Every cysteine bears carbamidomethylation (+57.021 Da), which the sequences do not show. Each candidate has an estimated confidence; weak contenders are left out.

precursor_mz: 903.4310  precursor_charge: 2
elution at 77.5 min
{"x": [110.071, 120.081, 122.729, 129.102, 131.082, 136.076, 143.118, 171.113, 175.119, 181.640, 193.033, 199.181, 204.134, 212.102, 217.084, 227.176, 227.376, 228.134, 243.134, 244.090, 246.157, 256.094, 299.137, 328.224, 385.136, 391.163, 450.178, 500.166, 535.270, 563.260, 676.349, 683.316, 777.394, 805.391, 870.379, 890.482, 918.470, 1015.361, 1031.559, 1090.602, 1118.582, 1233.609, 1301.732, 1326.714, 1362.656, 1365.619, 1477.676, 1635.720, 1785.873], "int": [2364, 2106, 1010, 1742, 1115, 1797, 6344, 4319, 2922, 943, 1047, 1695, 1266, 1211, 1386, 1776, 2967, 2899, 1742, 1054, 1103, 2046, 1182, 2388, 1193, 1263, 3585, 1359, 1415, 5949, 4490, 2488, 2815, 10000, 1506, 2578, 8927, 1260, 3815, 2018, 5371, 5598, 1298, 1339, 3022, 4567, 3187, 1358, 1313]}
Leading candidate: GLGTDEDSLIEIICS(+27.99)R (confidence 0.90)
Chemical formula: C74H124N20O30S; Mass error: -2.1 ppm; Share of listed intensity explained: 60%; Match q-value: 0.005; Residues whose order the peaks leave open: G1-L2, C14-S15
Interpreted peaks: 805.39 is y6, 918.47 is y7, 143.12 is a2, 563.26 is y4, 1233.61 is y10, 1118.58 is y9, 676.35 is y5, 171.11 is b2, 1031.56 is y8, 450.18 is y3, 1477.68 is y12, 1362.66 is y11, 175.12 is y1, 228.13 is b3, 227.18 is LI internal, 243.13 is IE internal, 199.18 is LI-28 internal, 870.38 is b9-18, 217.08 is TD internal

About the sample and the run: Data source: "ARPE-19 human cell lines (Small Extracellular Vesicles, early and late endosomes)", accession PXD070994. Material from Homo sapiens was analysed. The sample: strain: ARPE-19; material: late endosomes; genotype: wild type. The sample was digested using trypsin. The spectra were recorded on Q Exactive HF.